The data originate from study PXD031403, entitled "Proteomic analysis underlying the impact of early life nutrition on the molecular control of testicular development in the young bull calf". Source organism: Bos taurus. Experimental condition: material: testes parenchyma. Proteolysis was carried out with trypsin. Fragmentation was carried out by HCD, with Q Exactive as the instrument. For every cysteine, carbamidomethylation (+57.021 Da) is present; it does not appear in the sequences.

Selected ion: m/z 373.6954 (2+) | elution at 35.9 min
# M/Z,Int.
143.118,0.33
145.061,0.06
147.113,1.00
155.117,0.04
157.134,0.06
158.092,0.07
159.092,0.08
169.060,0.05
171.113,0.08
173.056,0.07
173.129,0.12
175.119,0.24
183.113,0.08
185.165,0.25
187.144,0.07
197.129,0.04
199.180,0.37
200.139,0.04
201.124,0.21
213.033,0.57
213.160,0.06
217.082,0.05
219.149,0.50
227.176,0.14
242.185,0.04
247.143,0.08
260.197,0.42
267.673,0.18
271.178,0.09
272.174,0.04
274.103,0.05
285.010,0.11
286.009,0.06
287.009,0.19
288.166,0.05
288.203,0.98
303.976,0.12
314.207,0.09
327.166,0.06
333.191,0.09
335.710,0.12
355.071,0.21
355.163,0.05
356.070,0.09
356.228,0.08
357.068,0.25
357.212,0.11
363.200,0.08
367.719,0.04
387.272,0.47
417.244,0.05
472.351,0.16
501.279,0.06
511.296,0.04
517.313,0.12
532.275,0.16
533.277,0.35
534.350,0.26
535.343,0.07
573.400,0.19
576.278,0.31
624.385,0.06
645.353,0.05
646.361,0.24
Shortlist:
- GIAGDWK (moderate)
Identified fragments:
- 143.118: a2
- 147.113: y1
- 159.092: imm(W)
- 171.113: b2
- 333.191: y2
- 576.278: y5